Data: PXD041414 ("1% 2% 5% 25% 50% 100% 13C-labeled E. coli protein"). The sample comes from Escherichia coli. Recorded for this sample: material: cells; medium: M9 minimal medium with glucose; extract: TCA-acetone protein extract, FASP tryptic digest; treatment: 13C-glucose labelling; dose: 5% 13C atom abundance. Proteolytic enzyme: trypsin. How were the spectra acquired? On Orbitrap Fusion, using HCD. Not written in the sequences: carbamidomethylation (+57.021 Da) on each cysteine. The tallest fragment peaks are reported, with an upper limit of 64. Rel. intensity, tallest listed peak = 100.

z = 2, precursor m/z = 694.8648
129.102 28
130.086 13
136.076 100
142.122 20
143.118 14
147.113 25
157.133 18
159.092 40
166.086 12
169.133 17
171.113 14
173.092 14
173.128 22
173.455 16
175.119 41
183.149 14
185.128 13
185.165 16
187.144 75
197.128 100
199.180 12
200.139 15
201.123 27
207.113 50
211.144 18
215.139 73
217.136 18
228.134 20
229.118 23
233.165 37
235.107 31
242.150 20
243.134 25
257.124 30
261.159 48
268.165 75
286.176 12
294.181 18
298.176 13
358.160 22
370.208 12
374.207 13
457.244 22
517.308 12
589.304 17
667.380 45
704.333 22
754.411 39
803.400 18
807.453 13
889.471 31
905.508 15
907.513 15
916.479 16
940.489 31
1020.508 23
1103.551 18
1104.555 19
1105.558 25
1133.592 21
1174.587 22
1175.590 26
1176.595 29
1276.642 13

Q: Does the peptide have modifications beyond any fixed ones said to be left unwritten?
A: No reportable modification.

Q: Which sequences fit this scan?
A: {"ITAYWSPLYFK": 0.99}

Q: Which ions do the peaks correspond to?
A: 129.102 -> y1-H2O, 130.086 -> y1-NH3, 136.076 -> Y immonium, 147.113 -> y1, 159.092 -> W immonium, 173.092 -> internal TA, 183.149 -> internal PL-CO, 187.144 -> a2, 197.128 -> b2-H2O, 207.113 -> internal AY-CO, 211.144 -> internal PL, 215.139 -> b2, 235.107 -> internal AY, 268.165 -> b3-H2O, 286.176 -> b3, 294.181 -> y2, 298.176 -> internal SPL, 374.207 -> internal PLY, 457.244 -> y3, 667.380 -> y5, 704.333 -> b6-H2O, 754.411 -> y6, 940.489 -> y7, 1103.551 -> y8, 1104.555 -> y8 13C, 1105.558 -> y8 13C2, 1174.587 -> y9, 1175.590 -> y9 13C, 1176.595 -> y9 13C2

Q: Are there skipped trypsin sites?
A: Zero.

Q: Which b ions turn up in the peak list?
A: b2 and b3.

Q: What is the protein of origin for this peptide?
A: MltA-interacting protein (mipA, P0A908), residues 80 to 90.